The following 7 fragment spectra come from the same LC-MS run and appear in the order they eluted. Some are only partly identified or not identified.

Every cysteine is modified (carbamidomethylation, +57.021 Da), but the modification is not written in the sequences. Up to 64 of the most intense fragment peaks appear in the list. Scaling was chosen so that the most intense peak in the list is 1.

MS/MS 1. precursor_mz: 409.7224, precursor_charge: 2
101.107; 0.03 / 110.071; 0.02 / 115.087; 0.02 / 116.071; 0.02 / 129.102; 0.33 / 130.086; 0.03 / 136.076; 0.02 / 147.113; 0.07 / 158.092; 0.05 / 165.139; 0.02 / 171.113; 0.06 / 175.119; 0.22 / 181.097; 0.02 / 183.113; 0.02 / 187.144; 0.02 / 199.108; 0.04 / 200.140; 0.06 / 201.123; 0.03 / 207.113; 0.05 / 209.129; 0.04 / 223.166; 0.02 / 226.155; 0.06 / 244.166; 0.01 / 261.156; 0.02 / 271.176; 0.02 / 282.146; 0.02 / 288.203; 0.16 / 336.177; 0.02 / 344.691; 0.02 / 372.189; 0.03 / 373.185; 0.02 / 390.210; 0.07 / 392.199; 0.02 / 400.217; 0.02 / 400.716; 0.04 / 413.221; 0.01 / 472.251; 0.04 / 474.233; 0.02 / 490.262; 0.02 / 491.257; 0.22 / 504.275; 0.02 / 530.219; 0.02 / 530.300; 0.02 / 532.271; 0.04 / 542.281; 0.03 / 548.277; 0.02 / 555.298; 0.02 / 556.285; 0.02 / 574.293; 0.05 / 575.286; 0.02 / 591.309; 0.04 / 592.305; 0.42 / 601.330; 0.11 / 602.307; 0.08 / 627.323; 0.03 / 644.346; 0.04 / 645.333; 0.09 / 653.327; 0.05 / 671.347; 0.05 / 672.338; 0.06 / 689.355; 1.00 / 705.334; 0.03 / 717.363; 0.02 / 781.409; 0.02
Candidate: NLTTQNK (uncertain)
Interpreted peaks:
101.107; 0.03 imm(K) / 110.071; 0.02 ? / 115.087; 0.02 ? / 116.071; 0.02 ? / 129.102; 0.33 y1-H2O / 130.086; 0.03 y1-NH3 / 136.076; 0.02 ? / 147.113; 0.07 y1 / 158.092; 0.05 ? / 165.139; 0.02 ? / 171.113; 0.06 ? / 175.119; 0.22 ? / 181.097; 0.02 ? / 183.113; 0.02 ? / 187.144; 0.02 ? / 199.108; 0.04 ? / 200.140; 0.06 a2 / 201.123; 0.03 ? / 207.113; 0.05 ? / 209.129; 0.04 ? / 223.166; 0.02 ? / 226.155; 0.06 ? / 244.166; 0.01 ? / 261.156; 0.02 y2 / 271.176; 0.02 ? / 282.146; 0.02 ? / 288.203; 0.16 ? / 336.177; 0.02 ? / 344.691; 0.02 ? / 372.189; 0.03 y3-NH3 / 373.185; 0.02 ? / 390.210; 0.07 ? / 392.199; 0.02 ? / 400.217; 0.02 ? / 400.716; 0.04 precursor-H2O^2+ / 413.221; 0.01 ? / 472.251; 0.04 y4-H2O / 474.233; 0.02 ? / 490.262; 0.02 y4 / 491.257; 0.22 ? / 504.275; 0.02 ? / 530.219; 0.02 ? / 530.300; 0.02 ? / 532.271; 0.04 ? / 542.281; 0.03 ? / 548.277; 0.02 ? / 555.298; 0.02 ? / 556.285; 0.02 ? / 574.293; 0.05 ? / 575.286; 0.02 ? / 591.309; 0.04 y5 / 592.305; 0.42 ? / 601.330; 0.11 ? / 602.307; 0.08 ? / 627.323; 0.03 ? / 644.346; 0.04 ? / 645.333; 0.09 ? / 653.327; 0.05 ? / 671.347; 0.05 ? / 672.338; 0.06 b6 / 689.355; 1.00 ? / 705.334; 0.03 ? / 717.363; 0.02 ? / 781.409; 0.02 ?
Likely interfering peptide: KPTTGTGR (2+, m/z 409.23): y1 175.119, b2 226.155, y4 390.210, y5 491.257, y6 592.305, y7 689.355

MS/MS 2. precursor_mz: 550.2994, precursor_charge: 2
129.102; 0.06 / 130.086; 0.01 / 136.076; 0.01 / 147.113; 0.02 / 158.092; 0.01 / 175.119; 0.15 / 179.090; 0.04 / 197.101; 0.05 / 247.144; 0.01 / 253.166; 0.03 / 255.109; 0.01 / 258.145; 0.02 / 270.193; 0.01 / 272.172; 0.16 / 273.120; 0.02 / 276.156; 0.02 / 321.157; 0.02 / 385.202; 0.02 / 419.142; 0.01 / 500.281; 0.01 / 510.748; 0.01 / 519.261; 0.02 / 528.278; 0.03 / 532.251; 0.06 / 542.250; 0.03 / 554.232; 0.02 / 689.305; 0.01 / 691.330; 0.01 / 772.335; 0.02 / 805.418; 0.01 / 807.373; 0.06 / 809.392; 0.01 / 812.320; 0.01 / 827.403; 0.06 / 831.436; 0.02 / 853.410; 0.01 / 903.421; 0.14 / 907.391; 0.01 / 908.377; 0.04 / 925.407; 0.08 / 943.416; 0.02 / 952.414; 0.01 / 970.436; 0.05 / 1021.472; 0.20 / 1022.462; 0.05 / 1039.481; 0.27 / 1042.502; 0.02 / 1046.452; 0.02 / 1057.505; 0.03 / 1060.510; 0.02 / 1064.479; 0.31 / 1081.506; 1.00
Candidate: unassigned

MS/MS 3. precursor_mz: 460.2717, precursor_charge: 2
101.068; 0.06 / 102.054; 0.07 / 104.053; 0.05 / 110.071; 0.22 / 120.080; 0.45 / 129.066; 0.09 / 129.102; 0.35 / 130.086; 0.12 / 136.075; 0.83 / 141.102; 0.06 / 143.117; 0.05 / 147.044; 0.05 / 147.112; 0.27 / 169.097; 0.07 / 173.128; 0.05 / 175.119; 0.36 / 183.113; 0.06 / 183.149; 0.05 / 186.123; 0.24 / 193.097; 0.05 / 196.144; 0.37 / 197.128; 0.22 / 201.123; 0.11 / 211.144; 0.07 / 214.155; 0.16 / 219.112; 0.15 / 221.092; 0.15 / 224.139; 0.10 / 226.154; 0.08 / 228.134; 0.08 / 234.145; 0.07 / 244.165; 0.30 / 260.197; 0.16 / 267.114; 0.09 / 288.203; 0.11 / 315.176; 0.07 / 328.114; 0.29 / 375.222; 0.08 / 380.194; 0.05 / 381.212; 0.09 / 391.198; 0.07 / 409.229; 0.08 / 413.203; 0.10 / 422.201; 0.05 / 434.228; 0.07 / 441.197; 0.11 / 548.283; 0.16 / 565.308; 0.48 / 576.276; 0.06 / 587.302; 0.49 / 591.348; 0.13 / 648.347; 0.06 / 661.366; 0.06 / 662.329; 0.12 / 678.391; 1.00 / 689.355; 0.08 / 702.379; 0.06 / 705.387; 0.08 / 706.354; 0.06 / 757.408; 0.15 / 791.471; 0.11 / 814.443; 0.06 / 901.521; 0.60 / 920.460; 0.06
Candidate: QILNYIR (probable)
Mods: none
Cleavages seen: 5 of 6
Interpreted peaks:
101.068; 0.06 ? / 102.054; 0.07 ? / 104.053; 0.05 ? / 110.071; 0.22 ? / 120.080; 0.45 ? / 129.066; 0.09 ? / 129.102; 0.35 ? / 130.086; 0.12 ? / 136.075; 0.83 imm(Y) / 141.102; 0.06 ? / 143.117; 0.05 ? / 147.044; 0.05 ? / 147.112; 0.27 ? / 169.097; 0.07 ? / 173.128; 0.05 ? / 175.119; 0.36 y1 / 183.113; 0.06 ? / 183.149; 0.05 ? / 186.123; 0.24 ? / 193.097; 0.05 ? / 196.144; 0.37 ? / 197.128; 0.22 ? / 201.123; 0.11 ? / 211.144; 0.07 ? / 214.155; 0.16 a2 / 219.112; 0.15 ? / 221.092; 0.15 ? / 224.139; 0.10 b2-H2O / 226.154; 0.08 ? / 228.134; 0.08 ? / 234.145; 0.07 ? / 244.165; 0.30 ? / 260.197; 0.16 ? / 267.114; 0.09 ? / 288.203; 0.11 y2 / 315.176; 0.07 ? / 328.114; 0.29 ? / 375.222; 0.08 ? / 380.194; 0.05 ? / 381.212; 0.09 ? / 391.198; 0.07 internal-LNY / 409.229; 0.08 ? / 413.203; 0.10 ? / 422.201; 0.05 ? / 434.228; 0.07 ? / 441.197; 0.11 ? / 548.283; 0.16 y4-NH3 / 565.308; 0.48 y4 / 576.276; 0.06 ? / 587.302; 0.49 ? / 591.348; 0.13 ? / 648.347; 0.06 ? / 661.366; 0.06 y5-NH3 / 662.329; 0.12 ? / 678.391; 1.00 y5 / 689.355; 0.08 ? / 702.379; 0.06 ? / 705.387; 0.08 ? / 706.354; 0.06 ? / 757.408; 0.15 ? / 791.471; 0.11 y6 / 814.443; 0.06 ? / 901.521; 0.60 ? / 920.460; 0.06 ?

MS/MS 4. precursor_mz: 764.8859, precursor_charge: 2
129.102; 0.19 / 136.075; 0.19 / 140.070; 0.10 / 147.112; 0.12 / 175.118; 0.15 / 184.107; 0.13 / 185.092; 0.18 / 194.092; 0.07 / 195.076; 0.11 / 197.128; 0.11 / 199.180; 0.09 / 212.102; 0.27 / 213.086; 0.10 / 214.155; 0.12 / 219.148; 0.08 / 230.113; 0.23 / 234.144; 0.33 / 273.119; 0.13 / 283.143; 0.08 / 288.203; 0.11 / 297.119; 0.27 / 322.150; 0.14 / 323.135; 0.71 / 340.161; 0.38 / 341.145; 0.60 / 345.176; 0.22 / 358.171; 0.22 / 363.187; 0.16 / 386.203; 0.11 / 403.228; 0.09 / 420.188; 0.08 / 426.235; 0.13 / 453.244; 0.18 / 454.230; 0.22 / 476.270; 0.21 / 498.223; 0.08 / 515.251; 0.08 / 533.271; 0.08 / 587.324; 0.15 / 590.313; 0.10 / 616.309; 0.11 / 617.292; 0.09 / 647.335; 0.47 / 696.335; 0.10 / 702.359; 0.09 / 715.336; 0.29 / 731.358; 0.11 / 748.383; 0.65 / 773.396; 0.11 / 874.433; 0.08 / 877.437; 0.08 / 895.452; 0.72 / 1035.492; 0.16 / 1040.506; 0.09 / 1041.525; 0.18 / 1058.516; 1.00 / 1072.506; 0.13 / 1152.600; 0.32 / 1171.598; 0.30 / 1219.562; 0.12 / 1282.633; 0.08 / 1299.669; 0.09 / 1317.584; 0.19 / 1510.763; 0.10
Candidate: QLYQTLTDYDIR (favoured)
Interpreted peaks:
129.102; 0.19 ? / 136.075; 0.19 imm(Y) / 140.070; 0.10 ? / 147.112; 0.12 ? / 175.118; 0.15 y1 / 184.107; 0.13 ? / 185.092; 0.18 ? / 194.092; 0.07 ? / 195.076; 0.11 ? / 197.128; 0.11 ? / 199.180; 0.09 ? / 212.102; 0.27 ? / 213.086; 0.10 ? / 214.155; 0.12 a2 / 219.148; 0.08 ? / 230.113; 0.23 ? / 234.144; 0.33 ? / 273.119; 0.13 ? / 283.143; 0.08 ? / 288.203; 0.11 y2 / 297.119; 0.27 ? / 322.150; 0.14 ? / 323.135; 0.71 ? / 340.161; 0.38 ? / 341.145; 0.60 ? / 345.176; 0.22 ? / 358.171; 0.22 ? / 363.187; 0.16 ? / 386.203; 0.11 y3-NH3 / 403.228; 0.09 y3 / 420.188; 0.08 ? / 426.235; 0.13 ? / 453.244; 0.18 ? / 454.230; 0.22 ? / 476.270; 0.21 ? / 498.223; 0.08 ? / 515.251; 0.08 ? / 533.271; 0.08 b4 / 587.324; 0.15 ? / 590.313; 0.10 ? / 616.309; 0.11 b5-H2O / 617.292; 0.09 b5-NH3 / 647.335; 0.47 ? / 696.335; 0.10 ? / 702.359; 0.09 ? / 715.336; 0.29 ? / 731.358; 0.11 ? / 748.383; 0.65 ? / 773.396; 0.11 ? / 874.433; 0.08 ? / 877.437; 0.08 y7-H2O / 895.452; 0.72 y7 / 1035.492; 0.16 ? / 1040.506; 0.09 ? / 1041.525; 0.18 ? / 1058.516; 1.00 ? / 1072.506; 0.13 ? / 1152.600; 0.32 ? / 1171.598; 0.30 ? / 1219.562; 0.12 ? / 1282.633; 0.08 ? / 1299.669; 0.09 ? / 1317.584; 0.19 ? / 1510.763; 0.10 ?

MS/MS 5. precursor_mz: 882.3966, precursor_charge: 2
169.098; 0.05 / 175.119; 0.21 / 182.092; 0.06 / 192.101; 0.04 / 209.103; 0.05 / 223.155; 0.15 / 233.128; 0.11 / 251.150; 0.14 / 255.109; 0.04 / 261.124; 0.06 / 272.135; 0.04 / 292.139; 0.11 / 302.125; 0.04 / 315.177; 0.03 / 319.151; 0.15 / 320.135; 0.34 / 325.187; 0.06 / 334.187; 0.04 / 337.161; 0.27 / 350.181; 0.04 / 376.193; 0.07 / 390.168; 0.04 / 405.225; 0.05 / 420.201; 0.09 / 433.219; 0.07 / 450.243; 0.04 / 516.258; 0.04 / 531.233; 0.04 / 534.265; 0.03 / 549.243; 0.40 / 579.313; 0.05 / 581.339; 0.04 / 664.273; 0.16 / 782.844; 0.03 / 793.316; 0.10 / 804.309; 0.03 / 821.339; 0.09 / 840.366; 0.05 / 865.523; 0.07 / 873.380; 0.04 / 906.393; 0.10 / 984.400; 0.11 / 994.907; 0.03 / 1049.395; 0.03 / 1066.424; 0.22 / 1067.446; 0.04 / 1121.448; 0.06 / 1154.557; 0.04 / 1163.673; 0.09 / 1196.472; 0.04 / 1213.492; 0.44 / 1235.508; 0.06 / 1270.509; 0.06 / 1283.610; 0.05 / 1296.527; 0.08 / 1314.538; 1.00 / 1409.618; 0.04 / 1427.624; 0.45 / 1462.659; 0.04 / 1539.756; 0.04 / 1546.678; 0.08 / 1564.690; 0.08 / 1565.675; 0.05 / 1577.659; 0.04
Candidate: unassigned

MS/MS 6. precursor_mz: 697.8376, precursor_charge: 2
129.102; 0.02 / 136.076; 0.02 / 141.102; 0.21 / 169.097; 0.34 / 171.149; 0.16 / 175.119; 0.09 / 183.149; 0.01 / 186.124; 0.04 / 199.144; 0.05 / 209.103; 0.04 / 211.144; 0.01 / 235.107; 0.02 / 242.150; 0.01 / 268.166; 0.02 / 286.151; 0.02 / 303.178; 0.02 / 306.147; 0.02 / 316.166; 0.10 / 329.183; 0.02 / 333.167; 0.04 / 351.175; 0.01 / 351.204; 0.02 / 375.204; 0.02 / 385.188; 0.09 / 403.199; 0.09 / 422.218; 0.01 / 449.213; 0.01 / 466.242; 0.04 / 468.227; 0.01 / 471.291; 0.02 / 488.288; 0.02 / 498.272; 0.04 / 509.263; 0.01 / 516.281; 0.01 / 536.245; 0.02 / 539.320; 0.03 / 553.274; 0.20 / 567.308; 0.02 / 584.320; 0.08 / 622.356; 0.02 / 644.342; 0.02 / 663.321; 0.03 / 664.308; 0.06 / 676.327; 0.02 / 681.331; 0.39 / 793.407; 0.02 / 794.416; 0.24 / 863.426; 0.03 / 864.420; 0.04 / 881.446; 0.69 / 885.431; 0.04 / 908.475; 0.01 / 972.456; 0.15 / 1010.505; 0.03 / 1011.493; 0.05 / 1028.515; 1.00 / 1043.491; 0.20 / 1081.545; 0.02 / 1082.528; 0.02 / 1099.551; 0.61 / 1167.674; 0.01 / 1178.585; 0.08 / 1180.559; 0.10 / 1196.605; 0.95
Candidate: unidentified
Seems to contain ions of: NVHASWDVYFR (2+, m/z 697.34): y1 175.119, b3 351.175, b4 422.218, y4 584.320, y6 885.431, y7 972.456, y8 1043.491, y9 1180.559

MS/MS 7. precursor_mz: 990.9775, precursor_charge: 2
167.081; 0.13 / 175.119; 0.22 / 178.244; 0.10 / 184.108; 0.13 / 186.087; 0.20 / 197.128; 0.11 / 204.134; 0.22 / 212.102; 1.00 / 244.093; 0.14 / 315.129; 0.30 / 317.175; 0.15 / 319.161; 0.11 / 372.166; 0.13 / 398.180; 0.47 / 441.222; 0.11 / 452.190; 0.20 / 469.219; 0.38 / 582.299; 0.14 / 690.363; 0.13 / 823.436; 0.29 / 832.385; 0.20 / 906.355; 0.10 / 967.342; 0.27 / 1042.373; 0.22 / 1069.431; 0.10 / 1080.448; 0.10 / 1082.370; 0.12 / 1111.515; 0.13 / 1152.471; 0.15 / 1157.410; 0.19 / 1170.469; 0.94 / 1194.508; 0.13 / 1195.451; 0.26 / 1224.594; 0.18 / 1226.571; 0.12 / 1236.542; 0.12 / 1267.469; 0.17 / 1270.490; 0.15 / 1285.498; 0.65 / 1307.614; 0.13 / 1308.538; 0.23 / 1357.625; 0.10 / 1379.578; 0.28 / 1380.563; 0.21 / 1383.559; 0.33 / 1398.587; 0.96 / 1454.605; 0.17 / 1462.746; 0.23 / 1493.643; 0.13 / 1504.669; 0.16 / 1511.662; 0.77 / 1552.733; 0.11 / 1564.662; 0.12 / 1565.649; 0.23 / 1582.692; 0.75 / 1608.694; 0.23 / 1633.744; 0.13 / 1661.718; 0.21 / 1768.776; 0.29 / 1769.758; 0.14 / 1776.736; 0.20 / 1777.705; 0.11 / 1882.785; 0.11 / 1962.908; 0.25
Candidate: unidentified

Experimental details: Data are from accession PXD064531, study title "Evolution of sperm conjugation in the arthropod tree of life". Recorded for this sample: organism: Cuerna striata; material: spermatostyles (pooled from several males); extract: SDS-PAGE gel slice, in-gel tryptic digest; fraction: gel slice 2. The digesting enzyme was trypsin. The instrument in this experiment was Orbitrap Fusion Lumos.